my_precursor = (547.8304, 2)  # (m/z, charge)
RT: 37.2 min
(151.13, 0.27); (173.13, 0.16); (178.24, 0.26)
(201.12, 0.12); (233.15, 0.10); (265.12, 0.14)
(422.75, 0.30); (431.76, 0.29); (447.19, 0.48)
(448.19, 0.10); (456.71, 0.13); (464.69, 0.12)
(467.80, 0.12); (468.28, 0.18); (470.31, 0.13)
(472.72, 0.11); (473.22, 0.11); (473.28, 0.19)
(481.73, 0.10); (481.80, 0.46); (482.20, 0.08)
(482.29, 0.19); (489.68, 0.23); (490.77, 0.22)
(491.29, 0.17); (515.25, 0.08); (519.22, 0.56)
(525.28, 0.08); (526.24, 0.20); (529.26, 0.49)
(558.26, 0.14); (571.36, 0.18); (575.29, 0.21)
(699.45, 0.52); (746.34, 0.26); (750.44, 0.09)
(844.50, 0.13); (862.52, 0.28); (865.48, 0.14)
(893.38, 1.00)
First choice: SRILTKYTL
Probability: 99%
Mods: none; Calculated monoisotopic mass: 1093.6495 Da; Error: -3.0 ppm; Share of listed intensity explained: 25%; Bond coverage: 5 of 8; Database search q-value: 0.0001; Organism: Homo sapiens; Neutral mass: 1093.646 Da
Annotated peaks:
* 233.15 = y2
* 422.75 = b7-H2O^2
* 431.76 = b7^2
* 470.31 = b4
* 473.28 = b8-H2O^2
* 482.29 = b8^2
* 571.36 = b5
* 699.45 = b6
* 844.50 = b7-H2O
* 862.52 = b7

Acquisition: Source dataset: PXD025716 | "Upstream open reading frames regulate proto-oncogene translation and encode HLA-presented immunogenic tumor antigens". Origin (species): Homo sapiens. Recorded for this sample: material: CD34-enriched hematopoietic progenitor cells from mobilized blood; clinical group: benign (no hematological malignancy); extract: HLA class I peptides (W6/32 immunoaffinity); method: nano-LC-MS/MS, Orbitrap Fusion Lumos, CID, positive. Protease treatment was omitted before the peptides were measured. MS/MS fragmentation: CID.